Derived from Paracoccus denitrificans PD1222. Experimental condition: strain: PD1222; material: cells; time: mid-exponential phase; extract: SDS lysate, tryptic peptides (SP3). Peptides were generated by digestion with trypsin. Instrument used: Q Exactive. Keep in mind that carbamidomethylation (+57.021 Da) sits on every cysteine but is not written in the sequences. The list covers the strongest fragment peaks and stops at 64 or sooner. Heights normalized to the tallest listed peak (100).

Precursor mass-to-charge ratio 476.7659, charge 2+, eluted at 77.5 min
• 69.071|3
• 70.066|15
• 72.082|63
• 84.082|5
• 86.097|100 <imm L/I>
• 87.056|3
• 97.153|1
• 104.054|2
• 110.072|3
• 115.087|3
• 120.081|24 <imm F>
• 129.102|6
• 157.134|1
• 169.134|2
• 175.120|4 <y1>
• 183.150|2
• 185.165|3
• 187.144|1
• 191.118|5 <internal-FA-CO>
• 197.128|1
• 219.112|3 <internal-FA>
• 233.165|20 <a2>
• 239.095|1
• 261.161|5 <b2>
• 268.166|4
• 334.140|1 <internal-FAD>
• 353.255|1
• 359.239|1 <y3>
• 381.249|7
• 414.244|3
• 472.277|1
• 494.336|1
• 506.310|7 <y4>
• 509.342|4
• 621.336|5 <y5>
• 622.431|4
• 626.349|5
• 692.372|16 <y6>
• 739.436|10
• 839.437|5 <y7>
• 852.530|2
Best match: LFADFIAR (very high)
PTMs: none; Precursor mass error: -0.6 ppm; Backbone bonds with an ion: 6 of 7; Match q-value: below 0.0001